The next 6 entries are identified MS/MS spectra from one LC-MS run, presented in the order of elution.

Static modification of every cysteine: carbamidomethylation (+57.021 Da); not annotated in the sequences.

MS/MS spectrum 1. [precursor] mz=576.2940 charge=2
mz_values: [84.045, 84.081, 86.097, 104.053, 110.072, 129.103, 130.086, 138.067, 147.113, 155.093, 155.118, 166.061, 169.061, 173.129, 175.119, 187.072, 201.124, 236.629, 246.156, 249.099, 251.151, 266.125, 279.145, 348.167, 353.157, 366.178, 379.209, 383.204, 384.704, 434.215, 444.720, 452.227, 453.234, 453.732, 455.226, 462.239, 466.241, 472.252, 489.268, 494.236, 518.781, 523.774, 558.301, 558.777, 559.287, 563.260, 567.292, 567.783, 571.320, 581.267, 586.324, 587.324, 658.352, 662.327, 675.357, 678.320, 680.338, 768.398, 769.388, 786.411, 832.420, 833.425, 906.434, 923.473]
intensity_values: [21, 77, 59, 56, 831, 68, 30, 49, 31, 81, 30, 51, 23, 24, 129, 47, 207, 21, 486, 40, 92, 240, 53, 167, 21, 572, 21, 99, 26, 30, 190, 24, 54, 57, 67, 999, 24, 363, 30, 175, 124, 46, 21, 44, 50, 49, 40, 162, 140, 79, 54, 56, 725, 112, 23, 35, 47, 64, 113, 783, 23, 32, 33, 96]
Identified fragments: y1 at 175.119; y2 at 246.156; y4 at 472.252; y5 at 571.320; y6 at 658.352; y7 at 786.411; y8 at 923.473; y8^2 at 462.239; y9^2 at 518.781; b3 at 366.178; b4 at 494.236; b5 at 581.267; b6 at 680.338; b8 at 906.434; y4-17 at 455.226; y7-18 at 768.398; y7-17 at 769.388; y7-18^2 at 384.704; y8-18^2 at 453.234; b3-18 at 348.167; b5-18 at 563.260; b6-18 at 662.327; a2 at 201.124; a4 at 466.241; p-18^2 at 567.292; p-17^2 at 567.783; internal IH at 251.151; internal HQ at 266.125; internal HQS at 353.157; internal IHQ at 379.209; internal HQSV at 452.227; imm. E-18 at 84.045; imm. L/I at 86.097; imm. H at 110.072; y8-18^2 M+1 at 453.732
Sequence: DIHQSVPEAR - 99%
Mass error: +0.3 ppm
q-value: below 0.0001

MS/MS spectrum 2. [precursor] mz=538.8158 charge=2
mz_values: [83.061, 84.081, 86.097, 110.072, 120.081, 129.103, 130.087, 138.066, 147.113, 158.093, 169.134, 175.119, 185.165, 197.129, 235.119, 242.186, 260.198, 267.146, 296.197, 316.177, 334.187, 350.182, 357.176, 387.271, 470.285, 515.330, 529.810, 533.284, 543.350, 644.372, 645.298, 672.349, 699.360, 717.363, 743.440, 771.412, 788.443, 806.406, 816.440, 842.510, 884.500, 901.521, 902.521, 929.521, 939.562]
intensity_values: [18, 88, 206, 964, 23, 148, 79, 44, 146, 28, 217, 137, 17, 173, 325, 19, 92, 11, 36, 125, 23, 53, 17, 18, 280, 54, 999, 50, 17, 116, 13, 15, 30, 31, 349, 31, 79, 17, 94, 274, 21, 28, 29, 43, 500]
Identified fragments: y1 at 175.119; y3 at 387.271; y4 at 515.330; y5 at 644.372; y6 at 743.440; y7 at 842.510; y8 at 939.562; y8^2 at 470.285; b2 at 235.119; b3 at 334.187; y1-17 at 158.093; b3-18 at 316.177; b6-18 at 672.349; b7-18 at 771.412; b8-18 at 884.500; p-18^2 at 529.810; internal PV-28 at 169.134; internal PV at 197.129; internal PVV at 296.197; internal VEQ at 357.176; imm. L/I at 86.097; imm. H at 110.072
Sequence: HPVVEQVLR - 99%
Mass error: +3.0 ppm
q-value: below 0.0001

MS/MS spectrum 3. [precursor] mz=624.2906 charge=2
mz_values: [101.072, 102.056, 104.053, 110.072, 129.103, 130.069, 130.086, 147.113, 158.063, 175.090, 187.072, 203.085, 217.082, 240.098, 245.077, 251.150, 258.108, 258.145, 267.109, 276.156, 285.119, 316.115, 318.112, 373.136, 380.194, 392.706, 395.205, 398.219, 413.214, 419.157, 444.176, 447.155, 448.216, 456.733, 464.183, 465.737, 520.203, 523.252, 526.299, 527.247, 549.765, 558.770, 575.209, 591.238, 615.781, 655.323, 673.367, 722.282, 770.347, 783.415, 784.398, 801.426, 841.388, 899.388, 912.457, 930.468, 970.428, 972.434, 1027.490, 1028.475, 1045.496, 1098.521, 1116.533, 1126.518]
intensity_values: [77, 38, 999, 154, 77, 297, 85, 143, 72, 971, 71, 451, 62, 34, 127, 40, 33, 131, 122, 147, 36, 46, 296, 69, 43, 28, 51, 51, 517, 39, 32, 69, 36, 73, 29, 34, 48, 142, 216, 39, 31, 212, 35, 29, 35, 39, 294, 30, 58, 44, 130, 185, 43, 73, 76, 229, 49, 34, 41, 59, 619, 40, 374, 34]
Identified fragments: y1 at 147.113; y2 at 276.156; y3 at 413.214; y4 at 526.299; y5 at 673.367; y6 at 801.426; y7 at 930.468; y7^2 at 465.737; y8 at 1045.496; y8^2 at 523.252; y9 at 1116.533; y9^2 at 558.770; b2 at 203.085; b3 at 318.112; b4 at 447.155; b5 at 575.209; b6 at 722.282; b8 at 972.434; y1-18 at 129.103; y1-17 at 130.086; y2-18 at 258.145; y3-18 at 395.205; y6-18 at 783.415; y6-17 at 784.398; y6-17^2 at 392.706; y7-18 at 912.457; y7-18^2 at 456.733; y8-18 at 1027.490; y8-17 at 1028.475; y9-18 at 1098.521; y9-18^2 at 549.765; a2 at 175.090; a4 at 419.157; p-17^2 at 615.781; internal AD at 187.072; internal DE-28 at 217.082; internal EQ-18 at 240.098; internal DE at 245.077; internal LH at 251.150; internal EQ at 258.108; internal HE at 267.109; internal ADE at 316.115; internal DEQ at 373.136; internal LHE at 380.194; internal FLH at 398.219; internal ADEQ at 444.176; internal DEQF at 520.203; imm. Q at 101.072; imm. E at 102.056; imm. M at 104.053; imm. H at 110.072
Sequence: MADEQFLHEK - 99%
Mass error: +1.1 ppm
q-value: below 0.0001

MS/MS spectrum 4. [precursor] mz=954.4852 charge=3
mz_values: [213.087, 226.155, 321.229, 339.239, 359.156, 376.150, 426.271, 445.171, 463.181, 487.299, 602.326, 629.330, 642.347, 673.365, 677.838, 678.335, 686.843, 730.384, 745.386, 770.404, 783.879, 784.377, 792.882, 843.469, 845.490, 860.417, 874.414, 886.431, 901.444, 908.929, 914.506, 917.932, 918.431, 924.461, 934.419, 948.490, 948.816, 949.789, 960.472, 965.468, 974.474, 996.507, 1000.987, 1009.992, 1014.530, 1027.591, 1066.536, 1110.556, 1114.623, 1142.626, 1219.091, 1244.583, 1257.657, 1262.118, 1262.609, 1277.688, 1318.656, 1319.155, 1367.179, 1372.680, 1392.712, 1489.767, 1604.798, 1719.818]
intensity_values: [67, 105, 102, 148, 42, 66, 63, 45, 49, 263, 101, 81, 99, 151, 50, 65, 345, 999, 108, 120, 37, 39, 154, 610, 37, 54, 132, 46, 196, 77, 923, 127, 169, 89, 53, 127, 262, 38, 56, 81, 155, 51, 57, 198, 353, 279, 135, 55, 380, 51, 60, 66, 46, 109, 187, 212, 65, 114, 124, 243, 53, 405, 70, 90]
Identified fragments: y4 at 487.299; y5 at 602.326; y6 at 673.365; y7 at 730.384; y8 at 843.469; y9 at 914.506; y10 at 1027.591; y11 at 1114.623; y12 at 1277.688; y13 at 1392.712; y14 at 1489.767; y14^2 at 745.386; y15 at 1604.798; y16 at 1719.818; y16^2 at 860.417; y17^2 at 924.461; y21^2 at 1110.556; y24^2 at 1262.118; y25^2 at 1318.656; y26^2 at 1367.179; b2 at 226.155; b3 at 339.239; b4 at 426.271; b6 at 642.347; b8 at 770.404; b9 at 901.444; b10 at 1014.530; b11 at 1142.626; b12 at 1257.657; b12^2 at 629.330; b13 at 1372.680; b13^2 at 686.843; b15^2 at 792.882; b16^2 at 874.414; b17^2 at 917.932; b18^2 at 974.474; b19^2 at 1009.992; b20^2 at 1066.536; b3-18 at 321.229; b13-18^2 at 677.838; b13-17^2 at 678.335; b15-18^2 at 783.879; b15-17^2 at 784.377; b17-18^2 at 908.929; b18-18^2 at 965.468; b19-18^2 at 1000.987; p-17^3 at 948.816; internal DP at 213.087; internal KDD at 359.156; internal PDY at 376.150; internal PDYS at 463.181; b17^2 M+1 at 918.431; y24^2 M+1 at 1262.609; y25^2 M+1 at 1319.155
Sequence: KPISSEGAMIKDDPDYSIALGADALQR - 99%
Mass error: +2.1 ppm
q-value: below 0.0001

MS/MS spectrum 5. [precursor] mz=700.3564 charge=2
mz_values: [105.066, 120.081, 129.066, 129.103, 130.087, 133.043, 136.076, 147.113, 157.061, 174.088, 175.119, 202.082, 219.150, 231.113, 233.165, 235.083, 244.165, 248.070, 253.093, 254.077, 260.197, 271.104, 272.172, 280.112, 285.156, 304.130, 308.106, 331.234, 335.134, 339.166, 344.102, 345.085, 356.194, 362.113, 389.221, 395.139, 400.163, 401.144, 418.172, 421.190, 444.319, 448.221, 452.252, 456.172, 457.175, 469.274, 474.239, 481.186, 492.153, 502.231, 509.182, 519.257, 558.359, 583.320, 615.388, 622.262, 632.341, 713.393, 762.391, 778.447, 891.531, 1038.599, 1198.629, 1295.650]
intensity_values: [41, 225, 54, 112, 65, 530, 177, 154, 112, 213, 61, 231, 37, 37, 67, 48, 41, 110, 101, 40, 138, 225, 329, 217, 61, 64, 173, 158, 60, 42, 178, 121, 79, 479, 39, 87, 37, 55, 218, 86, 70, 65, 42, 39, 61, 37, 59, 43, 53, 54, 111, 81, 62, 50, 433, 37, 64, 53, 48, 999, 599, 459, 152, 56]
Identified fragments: y1 at 147.113; y2 at 260.197; y3 at 331.234; y4 at 444.319; y5 at 558.359; y6 at 615.388; y7 at 778.447; y8 at 891.531; y9 at 1038.599; y10 at 1198.629; b2 at 202.082; b3 at 362.113; b4 at 509.182; b5 at 622.262; y1-18 at 129.103; y1-17 at 130.087; b3-18 at 344.102; b3-17 at 345.085; b4-17 at 492.153; a2 at 174.088; a4 at 481.186; internal SC at 248.070; internal CF-28 at 280.112; internal GNL at 285.156; internal CF at 308.106; internal YGN at 335.134; internal GNLA at 356.194; internal SCF at 395.139; internal CFI at 421.190; internal IYGN at 448.221; imm. F at 120.081; imm. C(cam) at 133.043; imm. Y at 136.076
Sequence: NSCFIYGNLALK - 99%
Mass error: +1.2 ppm
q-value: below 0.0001

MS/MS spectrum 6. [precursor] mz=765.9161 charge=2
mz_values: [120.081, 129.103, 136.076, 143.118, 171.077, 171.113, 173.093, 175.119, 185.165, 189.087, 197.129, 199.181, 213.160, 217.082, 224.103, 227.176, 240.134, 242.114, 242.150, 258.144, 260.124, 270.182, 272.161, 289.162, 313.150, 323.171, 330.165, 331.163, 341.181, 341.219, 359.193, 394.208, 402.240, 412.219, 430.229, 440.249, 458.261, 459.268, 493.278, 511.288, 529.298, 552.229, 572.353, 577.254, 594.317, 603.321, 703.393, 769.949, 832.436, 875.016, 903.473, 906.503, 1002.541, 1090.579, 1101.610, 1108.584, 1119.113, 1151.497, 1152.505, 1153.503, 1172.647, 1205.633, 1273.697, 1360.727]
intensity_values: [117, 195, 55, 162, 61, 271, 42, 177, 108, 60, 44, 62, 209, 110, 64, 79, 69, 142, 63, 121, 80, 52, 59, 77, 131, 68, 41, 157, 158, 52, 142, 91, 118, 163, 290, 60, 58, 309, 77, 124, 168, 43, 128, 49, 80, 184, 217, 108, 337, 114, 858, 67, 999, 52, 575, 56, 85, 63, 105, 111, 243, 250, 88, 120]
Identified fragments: y1 at 175.119; y2 at 289.162; y4 at 459.268; y5 at 572.353; y6 at 703.393; y7 at 832.436; y8 at 903.473; y9 at 1002.541; y10 at 1101.610; y11 at 1172.647; y12 at 1273.697; y13 at 1360.727; b2 at 171.113; b3 at 258.144; b4 at 359.193; b5 at 430.229; b6 at 529.298; b3-18 at 240.134; b4-18 at 341.181; b5-18 at 412.219; b6-18 at 511.288; a2 at 143.118; a5 at 402.240; internal ST-18 at 171.077; internal TA at 173.093; internal ST at 189.087; internal AST-18 at 242.114; internal AST at 260.124; internal AVV at 270.182; internal TAV at 272.161; internal ASTA at 331.163; internal AVVA at 341.219
Sequence: VASTAVVAEMLGLNR - 90%
Mass error: -3.9 ppm
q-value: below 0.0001

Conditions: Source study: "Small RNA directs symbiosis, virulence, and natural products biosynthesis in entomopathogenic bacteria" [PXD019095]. Species of origin: Photorhabdus laumondii. The proteins were cleaved with trypsin. The mass spectrometer was Q Exactive.